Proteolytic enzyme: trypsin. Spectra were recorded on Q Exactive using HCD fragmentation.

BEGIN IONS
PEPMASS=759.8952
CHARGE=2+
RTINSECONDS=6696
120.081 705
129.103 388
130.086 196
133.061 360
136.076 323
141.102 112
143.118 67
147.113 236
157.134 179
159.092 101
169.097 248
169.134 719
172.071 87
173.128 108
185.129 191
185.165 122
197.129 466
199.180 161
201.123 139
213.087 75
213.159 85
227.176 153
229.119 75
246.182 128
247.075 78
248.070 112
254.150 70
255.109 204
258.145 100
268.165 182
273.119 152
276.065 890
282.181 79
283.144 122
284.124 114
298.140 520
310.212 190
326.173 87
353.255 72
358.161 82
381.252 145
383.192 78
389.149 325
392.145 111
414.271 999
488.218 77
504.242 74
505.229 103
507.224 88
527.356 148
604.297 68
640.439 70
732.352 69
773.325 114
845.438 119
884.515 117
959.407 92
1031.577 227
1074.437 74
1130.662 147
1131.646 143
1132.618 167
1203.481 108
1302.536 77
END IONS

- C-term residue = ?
  Lysine, symbol K.

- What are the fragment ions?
  147.11 y(1) +K, 246.18 y(2) +V, 414.27 y(4) +PA, 527.36 y(5) +L, 640.44 y(6) +I, 884.52 y(8) +ED, 1031.58 y(9) +F, 276.07 b(2) +DC(cam), 389.15 b(3) +I, 488.22 b(4) +V, 129.10 y(1)-H2O, 130.09 y(1)-NH3, 248.07 a(2), 268.17 int. PAV, 358.16 int. EDI, 392.15 int. FED, 505.23 int. FEDI, 120.08 immonium F

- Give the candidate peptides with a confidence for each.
  #1 DC(cam)IVFEDILPAVK: confident
Further peaks fit a co-eluting peptide: LAPVLAFYTVEDWHEAC(cam)EK (3+, m/z 760.03): 185.13 b(2), 282.18 b(3), 381.25 b(4), 507.22 y(4), 773.33 y(6), 959.41 y(7), 1074.44 y(8), 1203.48 y(9), 1302.54 y(10)